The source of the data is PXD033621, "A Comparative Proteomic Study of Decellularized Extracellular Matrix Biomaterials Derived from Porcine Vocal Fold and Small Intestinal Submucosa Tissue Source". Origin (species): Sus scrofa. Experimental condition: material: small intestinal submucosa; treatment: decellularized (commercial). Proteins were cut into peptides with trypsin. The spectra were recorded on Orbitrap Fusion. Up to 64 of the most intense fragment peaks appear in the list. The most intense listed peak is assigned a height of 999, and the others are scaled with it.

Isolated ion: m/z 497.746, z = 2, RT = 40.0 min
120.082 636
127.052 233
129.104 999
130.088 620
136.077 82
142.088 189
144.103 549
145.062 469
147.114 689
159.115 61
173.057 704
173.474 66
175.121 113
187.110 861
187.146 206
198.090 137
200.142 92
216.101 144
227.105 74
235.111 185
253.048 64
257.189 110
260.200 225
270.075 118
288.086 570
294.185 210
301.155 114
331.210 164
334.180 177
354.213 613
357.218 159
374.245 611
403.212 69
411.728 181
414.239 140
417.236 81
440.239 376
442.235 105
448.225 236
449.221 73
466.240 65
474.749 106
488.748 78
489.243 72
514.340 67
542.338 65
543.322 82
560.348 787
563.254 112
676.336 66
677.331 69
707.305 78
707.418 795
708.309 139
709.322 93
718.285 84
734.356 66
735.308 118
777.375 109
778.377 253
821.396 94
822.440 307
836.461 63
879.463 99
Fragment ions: 147.114: y1+, 260.200: y2+, 374.245: y3+, 560.348: y4+, 707.418: y5+, 354.213: y5++, 822.440: y6+, 411.728: y6++, 879.463: y7+, 440.239: y7++, 173.057: b2+, 288.086: b3+, 735.308: b6+, 129.104: y1-H2O+, 130.088: y1-NH3+, 357.218: y3-NH3+, 542.338: y4-H2O+, 543.322: y4-NH3+, 403.212: y6-NH3++, 270.075: b3-H2O+, 718.285: b6-NH3+, 145.062: a2+, 707.305: a6+, 488.748: precursor-H2O++, 489.243: precursor-NH3++, 301.155: int. K[Carboxymethyl]N, 334.180: int. FK[Carboxymethyl], 414.239: int. K[Carboxymethyl]NL, 448.225: int. FK[Carboxymethyl]N, 563.254: int. DFK[Carboxymethyl]N, 120.082: imm(F)
Candidates:
#1 DGDFK[Carboxymethyl]NLK: 0.75
#2 something unlisted: 0.25